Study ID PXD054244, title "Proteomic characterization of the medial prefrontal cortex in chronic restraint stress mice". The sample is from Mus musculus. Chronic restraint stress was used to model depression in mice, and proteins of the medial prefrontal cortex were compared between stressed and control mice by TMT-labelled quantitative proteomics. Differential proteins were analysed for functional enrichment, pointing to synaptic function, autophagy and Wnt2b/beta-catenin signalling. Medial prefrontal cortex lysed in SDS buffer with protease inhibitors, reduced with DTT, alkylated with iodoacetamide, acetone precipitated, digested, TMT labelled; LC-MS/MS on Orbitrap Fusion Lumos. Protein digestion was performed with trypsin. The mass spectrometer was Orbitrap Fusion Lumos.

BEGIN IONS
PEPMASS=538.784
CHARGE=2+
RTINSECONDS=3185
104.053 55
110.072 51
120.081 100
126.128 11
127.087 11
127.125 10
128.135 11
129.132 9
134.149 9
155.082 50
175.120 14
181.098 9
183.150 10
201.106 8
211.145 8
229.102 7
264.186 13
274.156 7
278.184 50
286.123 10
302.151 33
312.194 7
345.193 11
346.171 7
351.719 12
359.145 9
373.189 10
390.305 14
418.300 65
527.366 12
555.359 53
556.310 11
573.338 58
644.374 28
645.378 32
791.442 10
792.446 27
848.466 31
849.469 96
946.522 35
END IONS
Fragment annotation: 175.12 (y1) | 573.34 (y5) | 644.37 (y6) | 791.44 (y7) | 848.47 (y8) | 229.10 (b2) | 286.12 (b3) | 345.19 (y3-18) | 346.17 (y3-17) | 556.31 (y5-17) | 201.11 (a2) | 302.15 (int(PGF)) | 312.19 (int(PLT)) | 373.19 (int(PGFA)) | 104.05 (imm. M) | 120.08 (imm. F)
Peptide candidates:
#1 MPGFAPLTSR | 99%
Mods: none
Bond coverage: 5 of 9
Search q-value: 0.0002
Neutral mass: 1075.553 Da
Termini: one end was not made by the enzyme
Residues the ladder does not order: M1-P2, P6-S9